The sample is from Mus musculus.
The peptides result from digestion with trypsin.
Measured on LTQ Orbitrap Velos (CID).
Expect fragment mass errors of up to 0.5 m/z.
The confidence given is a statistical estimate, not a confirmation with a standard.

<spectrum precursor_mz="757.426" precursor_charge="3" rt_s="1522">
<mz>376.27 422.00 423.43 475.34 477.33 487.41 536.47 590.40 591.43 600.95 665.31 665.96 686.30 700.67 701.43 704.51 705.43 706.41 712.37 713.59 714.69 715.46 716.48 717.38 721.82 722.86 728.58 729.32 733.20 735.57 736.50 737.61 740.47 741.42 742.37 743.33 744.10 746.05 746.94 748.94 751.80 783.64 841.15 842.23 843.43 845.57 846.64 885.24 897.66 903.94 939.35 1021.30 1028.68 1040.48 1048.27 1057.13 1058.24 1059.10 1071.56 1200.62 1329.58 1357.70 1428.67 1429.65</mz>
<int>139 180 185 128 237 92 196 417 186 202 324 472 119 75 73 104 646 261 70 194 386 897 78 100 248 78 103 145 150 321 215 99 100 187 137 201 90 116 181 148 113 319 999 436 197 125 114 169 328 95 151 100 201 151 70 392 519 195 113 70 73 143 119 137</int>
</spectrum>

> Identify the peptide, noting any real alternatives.
(+229.16)-EK(+229.16)EPEEEVHDLTK(+229.16)
Match probability: 0.99
Close rivals: none close

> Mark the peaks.
376.27 is y1 | 422.00 is y5^2 | 423.43 is b3^2 | 477.33 is y2 | 590.40 is y3 | 591.43 is y3 isotope | 665.31 is b7^2 or y9^2 | 704.51 is y10-18^2 | 705.43 is y4 | 706.41 is y4 isotope | 713.59 is y10^2 | 714.69 is b8^2 | 751.80 is prec-18^3 | 783.64 is b9^2 | 841.15 is b10^2 | 845.57 is b3 | 897.66 is b11^2 | 1071.56 is b5 | 1200.62 is b6 | 1329.58 is b7 | 1428.67 is b8

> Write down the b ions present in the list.
b3, b5, b6, b7, b8, b9, b10 and b11.

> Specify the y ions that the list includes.
y1, y2, y3, y4, y5 and y10.

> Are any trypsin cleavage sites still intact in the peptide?
After K2; 1 in total.

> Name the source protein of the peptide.
Fermitin family homolog 3 (Fermt3, Q8K1B8), residues 154 to 166.